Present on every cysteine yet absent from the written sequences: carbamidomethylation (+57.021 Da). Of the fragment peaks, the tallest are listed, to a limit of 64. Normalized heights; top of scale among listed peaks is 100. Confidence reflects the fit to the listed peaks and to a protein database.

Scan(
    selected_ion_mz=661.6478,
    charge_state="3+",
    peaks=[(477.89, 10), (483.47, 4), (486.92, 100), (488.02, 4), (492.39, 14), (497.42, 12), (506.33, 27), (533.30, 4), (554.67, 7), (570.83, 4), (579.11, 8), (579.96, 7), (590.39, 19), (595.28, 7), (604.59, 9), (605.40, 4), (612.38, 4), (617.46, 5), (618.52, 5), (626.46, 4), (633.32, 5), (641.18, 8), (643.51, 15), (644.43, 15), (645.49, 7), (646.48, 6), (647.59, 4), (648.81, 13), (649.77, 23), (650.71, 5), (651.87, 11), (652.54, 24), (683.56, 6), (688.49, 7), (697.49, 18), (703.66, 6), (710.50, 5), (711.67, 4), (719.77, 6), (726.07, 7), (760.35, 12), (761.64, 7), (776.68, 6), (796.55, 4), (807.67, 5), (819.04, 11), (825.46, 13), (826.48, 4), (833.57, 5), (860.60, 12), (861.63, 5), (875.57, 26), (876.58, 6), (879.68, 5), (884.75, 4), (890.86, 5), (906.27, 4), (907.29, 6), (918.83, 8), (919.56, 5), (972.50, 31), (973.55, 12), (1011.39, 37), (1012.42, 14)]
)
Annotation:
  533.30 y4
  590.39 y5 +G
  760.35 y7 +GL
  972.50 y9 +PN(deam)
  486.92 y9^2
  595.28 b5
  825.46 b7 +DD
  1011.39 b8 +W
  506.33 b8^2
  641.18 b11^2 +PN(deam)G
  697.49 b12^2 +L
  819.04 b14^2 +GW
  918.83 b16^2 +LS
  477.89 y9-H2O^2
  497.42 b8-H2O^2
  875.57 y8 or b15^2
  826.48 b7 M+1
  973.55 y9 M+1
  1012.42 b8 M+1
Rank 1: DTHQLDDWPN(deam)GLGWLSK
Confidence in the match: 98%
PTMs: deamidation on N10; Elemental formula: C89H127N23O29; Theoretical neutral mass: 1981.9170 Da; Explained intensity: 53%; Bond coverage: 9 of 16; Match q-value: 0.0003

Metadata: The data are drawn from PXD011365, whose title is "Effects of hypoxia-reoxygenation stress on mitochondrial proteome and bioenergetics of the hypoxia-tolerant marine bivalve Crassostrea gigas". The sample is from Magallana gigas. Digestion protease: trypsin. Fragments were measured at unit resolution, so match them within 0.5 m/z.